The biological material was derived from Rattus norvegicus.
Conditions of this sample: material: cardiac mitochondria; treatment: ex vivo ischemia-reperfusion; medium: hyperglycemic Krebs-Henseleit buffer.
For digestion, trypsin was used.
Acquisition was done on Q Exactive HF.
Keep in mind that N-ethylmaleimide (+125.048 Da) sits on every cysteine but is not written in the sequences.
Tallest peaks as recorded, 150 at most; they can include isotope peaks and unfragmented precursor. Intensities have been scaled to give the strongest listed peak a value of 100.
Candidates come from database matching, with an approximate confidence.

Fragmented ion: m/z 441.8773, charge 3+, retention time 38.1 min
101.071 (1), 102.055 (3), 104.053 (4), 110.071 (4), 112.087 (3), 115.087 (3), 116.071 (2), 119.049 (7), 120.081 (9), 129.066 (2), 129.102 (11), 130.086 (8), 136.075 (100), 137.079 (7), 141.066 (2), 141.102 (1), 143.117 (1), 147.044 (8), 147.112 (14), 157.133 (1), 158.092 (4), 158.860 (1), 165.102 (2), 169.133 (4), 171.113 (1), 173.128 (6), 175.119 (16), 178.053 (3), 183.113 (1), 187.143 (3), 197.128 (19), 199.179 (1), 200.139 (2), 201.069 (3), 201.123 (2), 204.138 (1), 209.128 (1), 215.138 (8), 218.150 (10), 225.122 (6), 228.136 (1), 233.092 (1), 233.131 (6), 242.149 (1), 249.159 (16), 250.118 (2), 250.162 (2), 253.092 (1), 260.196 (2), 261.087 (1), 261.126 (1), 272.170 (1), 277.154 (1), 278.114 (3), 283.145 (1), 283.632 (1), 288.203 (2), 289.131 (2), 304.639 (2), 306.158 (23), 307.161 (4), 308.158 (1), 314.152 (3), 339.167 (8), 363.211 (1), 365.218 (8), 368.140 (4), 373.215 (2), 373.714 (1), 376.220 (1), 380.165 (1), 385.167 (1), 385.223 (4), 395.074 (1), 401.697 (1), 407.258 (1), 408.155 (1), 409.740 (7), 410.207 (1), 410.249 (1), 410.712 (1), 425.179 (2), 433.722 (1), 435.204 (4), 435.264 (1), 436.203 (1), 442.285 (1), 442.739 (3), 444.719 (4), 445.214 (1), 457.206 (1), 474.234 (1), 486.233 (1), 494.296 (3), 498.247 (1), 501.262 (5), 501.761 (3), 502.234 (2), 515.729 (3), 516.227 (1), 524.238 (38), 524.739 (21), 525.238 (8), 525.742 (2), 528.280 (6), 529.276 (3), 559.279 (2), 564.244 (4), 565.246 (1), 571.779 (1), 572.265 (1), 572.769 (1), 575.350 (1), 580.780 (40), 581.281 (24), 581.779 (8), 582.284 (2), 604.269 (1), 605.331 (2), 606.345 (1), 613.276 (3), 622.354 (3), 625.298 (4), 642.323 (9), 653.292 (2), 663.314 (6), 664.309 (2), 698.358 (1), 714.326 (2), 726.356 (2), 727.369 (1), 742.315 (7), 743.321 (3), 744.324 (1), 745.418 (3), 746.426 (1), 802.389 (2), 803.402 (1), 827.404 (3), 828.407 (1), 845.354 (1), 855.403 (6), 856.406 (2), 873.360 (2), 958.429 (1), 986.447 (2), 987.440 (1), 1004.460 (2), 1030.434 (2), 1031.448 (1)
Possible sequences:
* YLCRVEEMR, probability 0.99
Elemental formula: C56H90N16O17S2 | Theoretical neutral mass: 1322.6111 Da | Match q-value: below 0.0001 | From protein: NADH dehydrogenase [ubiquinone] iron-sulfur protein 2, mitochondrial (Ndufs2, Q641Y2) | Observed mass: 1322.610 Da | Residues the ladder does not order: none
Marked peaks: 102.055 (immonium E); 104.053 (immonium M); 112.087 (immonium R-NH3); 136.075 (immonium Y); 137.079 (immonium Y M+1); 158.092 (y1-NH3); 175.119 (y1); 249.159 (a2); 250.162 (a2 M+1); 277.154 (b2); 289.131 (y2-NH3); 306.158 (y2); 307.161 (y2 M+1); 385.167 (CR internal); 401.697 (y6-NH3(2+)); 410.207 (y6(2+)); 410.712 (y6(2+) M+1); 435.204 (y3); 436.203 (y3 M+1); 445.214 (b6(2+)); 498.247 (LCR internal); 515.729 (y7-NH3(2+)); 516.227 (y7-NH3(2+) M+1); 524.238 (y7(2+)); 524.739 (y7(2+) M+1); 525.238 (y7(2+) M+2); 525.742 (y7(2+) M+3); 564.244 (y4); 565.246 (y4 M+1); 571.779 (y8-H2O(2+)); 572.265 (y8-NH3(2+)); 580.780 (y8(2+)); 581.281 (y8(2+) M+1); 581.779 (y8(2+) M+2); 582.284 (y8(2+) M+3); 613.276 (CRVE internal); 663.314 (y5); 802.389 (y6-NH3); 1030.434 (y7-NH3)